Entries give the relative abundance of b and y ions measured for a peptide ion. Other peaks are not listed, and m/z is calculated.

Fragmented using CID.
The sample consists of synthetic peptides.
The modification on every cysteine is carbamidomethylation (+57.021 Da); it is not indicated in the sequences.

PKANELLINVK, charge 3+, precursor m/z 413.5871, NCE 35
<pre>
586.39: 100 [y5];
473.31: 76 [y4];
327.18: 30 [b6^2];
653.36: 18 [b6];
293.70: 15 [y5^2];
360.22: 13 [y3];
383.73: 8 [b7^2];
540.28: 7 [b5];
699.48: 6 [y6];
350.24: 5 [y6^2];
237.16: 3 [y4^2];
270.64: 3 [b5^2];
571.35: 3 [y10^2];
766.45: 3 [b7];
226.15: 2 [b2];
297.19: 2 [b3];
440.27: 2 [b8^2];
497.29: 2 [b9^2];
206.12: 1 [b4^2];
246.18: 1 [y2]
</pre>

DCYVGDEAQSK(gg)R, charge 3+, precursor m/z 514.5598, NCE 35
<pre>
633.81: 100 [y10^2];
502.74: 46 [y8^2];
552.28: 36 [y9^2];
276.06: 14 [b2];
439.13: 9 [b3];
504.29: 9 [y3];
632.35: 6 [y4];
538.20: 5 [b4];
713.82: 5 [y11^2];
474.23: 4 [y7^2];
352.20: 3 [y5^2];
417.26: 3 [y2];
710.24: 3 [b6];
839.29: 3 [b7];
416.72: 2 [y6^2];
595.22: 2 [b5];
684.28: 2 [b11^2];
703.38: 2 [y5];
175.12: 1 [y1]
</pre>

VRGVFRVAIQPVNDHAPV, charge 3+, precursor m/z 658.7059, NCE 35
<pre>
880.49: 100 [b16^2];
563.85: 73 [b10^2];
776.44: 70 [b14^2];
215.14: 18 [y2];
844.97: 18 [b15^2];
718.93: 5 [b13^2];
286.18: 3 [y3];
848.43: 1 [y8];
859.97: 1 [y16^2]
</pre>

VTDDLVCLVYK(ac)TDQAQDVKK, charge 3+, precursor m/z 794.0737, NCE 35
<pre>
1090.55: 100 [y18^2];
918.98: 32 [y15^2];
869.45: 30 [y14^2];
1141.07: 17 [y19^2];
1033.04: 11 [y17^2];
975.52: 9 [y16^2];
544.26: 4 [b5];
683.35: 4 [y11^2];
643.33: 3 [b6];
732.89: 3 [y12^2];
516.77: 2 [y9^2];
431.18: 1 [b4];
601.82: 1 [y10^2];
816.46: 1 [y7];
1015.51: 1 [b9]
</pre>

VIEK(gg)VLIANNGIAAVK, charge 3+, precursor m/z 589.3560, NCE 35
<pre>
777.45: 100 [y14^2];
786.45: 34 [y8];
485.79: 33 [y10^2];
796.49: 32 [b6];
558.36: 27 [y6];
857.48: 26 [y9];
429.25: 25 [y9^2];
490.81: 23 [b8^2];
455.29: 22 [b7^2];
672.40: 18 [y7];
213.16: 17 [b2];
683.41: 16 [b5];
388.26: 15 [y4];
542.33: 15 [y11^2];
760.94: 15 [b14^2];
909.58: 15 [b7];
712.93: 13 [y13^2];
810.48: 12 [b15^2];
398.75: 9 [b6^2];
547.83: 9 [b9^2];
604.85: 9 [b10^2];
342.20: 8 [b3];
393.73: 7 [y8^2];
725.42: 7 [b13^2];
970.57: 7 [y10];
689.91: 6 [b12^2];
246.18: 5 [y2];
317.22: 5 [y3];
501.34: 5 [y5];
834.00: 5 [y15^2];
980.61: 5 [b8];
633.36: 4 [b11^2];
336.71: 2 [y7^2];
1083.65: 2 [y11];
584.34: 1 [b4]
</pre>

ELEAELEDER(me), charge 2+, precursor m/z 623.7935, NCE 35
<pre>
675.33: 100 [y5];
562.25: 70 [y4];
804.37: 43 [y6];
433.20: 42 [y3];
875.41: 39 [y7];
559.27: 21 [y9^2];
1004.45: 21 [y8];
572.26: 15 [b5];
685.34: 15 [b6];
502.73: 12 [y8^2];
814.38: 8 [b7];
189.13: 6 [y1];
318.18: 6 [y2];
372.18: 6 [b3];
243.13: 5 [b2];
443.21: 5 [b4];
929.41: 3 [b8];
438.21: 2 [y7^2];
1058.45: 2 [b9]
</pre>

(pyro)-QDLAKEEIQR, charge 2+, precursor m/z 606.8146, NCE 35
<pre>
674.35: 100 [y5];
545.30: 51 [y4];
493.79: 47 [y8^2];
802.44: 34 [y6];
401.72: 25 [y6^2];
416.26: 21 [y3];
340.15: 15 [b3];
437.24: 13 [y7^2];
668.33: 13 [b6];
303.18: 7 [y2];
411.19: 7 [b4];
797.37: 7 [b7];
873.48: 6 [y7];
910.45: 3 [b8];
1038.51: 3 [b9];
175.12: 2 [y1];
539.28: 2 [b5];
270.14: 1 [b5^2];
399.19: 1 [b7^2];
551.30: 1 [y9^2]
</pre>

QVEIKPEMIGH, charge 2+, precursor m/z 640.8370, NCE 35
<pre>
683.32: 100 [y6];
1125.60: 100 [b10];
527.27: 50 [y9^2];
811.41: 50 [y7];
924.50: 50 [y8];
1053.54: 50 [y9];
213.10: 33 [y2];
357.18: 33 [b3];
462.75: 33 [y8^2];
563.30: 33 [b10^2];
576.81: 33 [y10^2];
1068.58: 33 [b9];
457.22: 17 [y4];
470.26: 17 [b4];
598.36: 17 [b5]
</pre>

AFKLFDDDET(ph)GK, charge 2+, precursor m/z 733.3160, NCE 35
<pre>
1006.34: 100 [y8];
722.39: 72 [b6];
460.29: 68 [b4];
1119.42: 67 [y9];
624.26: 54 [y10^2];
744.24: 45 [y6];
859.27: 39 [y7];
629.22: 35 [y5];
607.36: 34 [b5];
952.44: 24 [b8];
837.41: 22 [b7];
347.21: 15 [b3];
697.80: 14 [y11^2];
1081.48: 11 [b9];
514.19: 7 [y4];
631.75: 5 [b10^2];
1319.52: 5 [b11];
385.15: 4 [y3];
1247.52: 4 [y10];
219.11: 3 [b2];
503.67: 3 [y8^2];
660.26: 3 [b11^2];
1262.50: 3 [b10];
361.70: 2 [b6^2];
476.72: 2 [b8^2];
560.22: 2 [y9^2];
430.14: 1 [y7^2];
541.25: 1 [b9^2]
</pre>

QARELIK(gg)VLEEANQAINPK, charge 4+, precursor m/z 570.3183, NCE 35
<pre>
542.33: 100 [y5];
471.29: 89 [y4];
579.65: 66 [b14^3];
557.28: 50 [y10^2];
536.96: 49 [b13^3];
603.33: 45 [b15^3];
747.92: 45 [b12^2];
583.36: 31 [b9^2];
358.21: 30 [y3];
670.39: 27 [y6];
868.97: 27 [b14^2];
712.40: 26 [b11^2];
711.41: 24 [b6];
784.43: 23 [y7];
804.94: 23 [b13^2];
647.88: 22 [b10^2];
526.81: 19 [b8^2];
392.72: 18 [y7^2];
598.33: 18 [b5];
477.28: 17 [b7^2];
244.17: 14 [y2];
492.76: 14 [y9^2];
498.95: 13 [b12^3];
641.69: 12 [y16^3];
613.82: 11 [y11^2];
663.36: 11 [y12^2];
904.49: 11 [b15^2];
356.20: 10 [b3];
428.24: 9 [y8^2];
243.13: 8 [b4^2];
335.70: 6 [y6^2];
475.27: 6 [b11^3];
485.25: 6 [b4];
679.04: 6 [b17^3];
717.40: 6 [y18^3];
432.25: 5 [b10^3];
271.67: 4 [y5^2];
523.29: 4 [y13^3];
299.67: 3 [b5^2];
389.24: 3 [b9^3];
855.47: 3 [y8];
840.97: 2 [y14^2];
953.55: 2 [b7];
200.10: 1 [b2];
318.52: 1 [b7^3];
897.51: 1 [y15^2]
</pre>